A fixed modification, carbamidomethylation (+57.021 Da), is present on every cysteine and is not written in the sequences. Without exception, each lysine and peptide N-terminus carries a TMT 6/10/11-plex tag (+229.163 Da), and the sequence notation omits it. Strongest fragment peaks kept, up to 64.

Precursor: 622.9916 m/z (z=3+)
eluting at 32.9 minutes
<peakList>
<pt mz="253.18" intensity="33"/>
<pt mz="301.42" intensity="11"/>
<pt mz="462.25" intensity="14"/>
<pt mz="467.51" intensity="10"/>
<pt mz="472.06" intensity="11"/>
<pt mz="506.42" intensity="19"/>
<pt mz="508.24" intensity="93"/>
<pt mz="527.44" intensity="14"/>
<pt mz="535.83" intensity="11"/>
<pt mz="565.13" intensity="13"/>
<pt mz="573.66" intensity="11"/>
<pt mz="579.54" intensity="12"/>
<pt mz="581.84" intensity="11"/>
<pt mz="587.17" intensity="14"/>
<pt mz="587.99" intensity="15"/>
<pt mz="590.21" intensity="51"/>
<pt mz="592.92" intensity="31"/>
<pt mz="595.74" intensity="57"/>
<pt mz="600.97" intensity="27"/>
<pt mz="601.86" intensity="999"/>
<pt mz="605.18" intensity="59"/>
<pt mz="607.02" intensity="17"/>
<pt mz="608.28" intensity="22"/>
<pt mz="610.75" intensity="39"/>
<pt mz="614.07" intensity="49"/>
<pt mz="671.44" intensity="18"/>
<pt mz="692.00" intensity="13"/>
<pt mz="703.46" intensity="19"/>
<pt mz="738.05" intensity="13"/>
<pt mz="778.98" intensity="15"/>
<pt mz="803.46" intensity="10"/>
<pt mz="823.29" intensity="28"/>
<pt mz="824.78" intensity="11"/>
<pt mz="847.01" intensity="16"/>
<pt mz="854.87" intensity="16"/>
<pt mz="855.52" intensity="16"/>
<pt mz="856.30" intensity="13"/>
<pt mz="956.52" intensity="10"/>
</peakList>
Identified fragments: none made
Candidate sequences:
1. VYTM[Oxidation]GPPREELSSR (prob. 90%)
Precursor mass error: +1.1 ppm
Intensity explained: 0%
Bond coverage: 0 of 13
Precursor neutral mass: 1865.953 Da

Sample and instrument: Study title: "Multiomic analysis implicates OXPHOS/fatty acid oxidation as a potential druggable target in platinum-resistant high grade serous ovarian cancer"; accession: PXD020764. The sample analysed here came from Homo sapiens. Sample details: material: cells; health: high grade serous ovarian cancer; extract: acetyl-lysine peptide enrichment (acetylome); multiplexed conditions: cell line pairs (platinum-sensitive and resistant), carboplatin 8 h, 24 h or vehicle, plus bridge channel. The digestion used trypsin. Data were collected with CID fragmentation on Orbitrap Fusion. Fragment masses are of low resolution, good to about 0.5 m/z.